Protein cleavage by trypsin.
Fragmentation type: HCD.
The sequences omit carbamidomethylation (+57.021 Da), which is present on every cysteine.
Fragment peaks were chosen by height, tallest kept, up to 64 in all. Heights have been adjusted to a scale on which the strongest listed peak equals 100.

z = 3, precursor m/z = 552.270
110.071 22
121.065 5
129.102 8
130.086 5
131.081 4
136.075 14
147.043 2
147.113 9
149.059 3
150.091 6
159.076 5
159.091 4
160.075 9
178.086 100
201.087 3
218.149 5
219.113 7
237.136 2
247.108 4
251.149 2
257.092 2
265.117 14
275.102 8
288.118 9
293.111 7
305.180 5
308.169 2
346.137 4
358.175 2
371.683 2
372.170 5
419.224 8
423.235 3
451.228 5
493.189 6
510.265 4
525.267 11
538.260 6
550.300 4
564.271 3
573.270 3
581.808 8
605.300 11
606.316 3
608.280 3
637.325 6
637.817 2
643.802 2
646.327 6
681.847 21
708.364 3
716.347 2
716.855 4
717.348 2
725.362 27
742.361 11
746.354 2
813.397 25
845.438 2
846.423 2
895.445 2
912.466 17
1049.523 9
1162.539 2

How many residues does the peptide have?
It has 14 residues.

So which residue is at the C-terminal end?
Lysine (K).

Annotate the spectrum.
  110.071 immonium H
  129.102 y1-18
  130.086 y1-17
  131.081 int(SA-28)
  136.075 immonium Y
  147.113 y1
  159.076 int(SA)
  159.091 immonium W
  178.086 a1
  201.087 int(AE)
  218.149 y2
  237.136 int(HV)
  251.149 int(LH)
  265.117 a2
  275.102 b2-18
  288.118 int(SAE)
  293.111 b2
  305.180 y3
  308.169 int(HVA)
  346.137 b3-18
  371.683 y6^2
  372.170 b6^2
  419.224 y4
  451.228 int(AELH)
  493.189 b4
  525.267 y9^2
  581.808 y10^2
  605.300 y5
  637.325 y11-18^2
  637.817 y11-17^2
  646.327 y11^2
  681.847 y12^2
  716.855 y13-17^2
  725.362 y13^2
  742.361 y6
  813.397 y7
  912.466 y8
  1049.523 y9

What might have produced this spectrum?
[+42.0106]-YSAELHVAHWNSAK (prob. 99%)

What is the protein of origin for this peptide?
Carbonic anhydrase 1 (CA1, P00915), residues 115 to 128.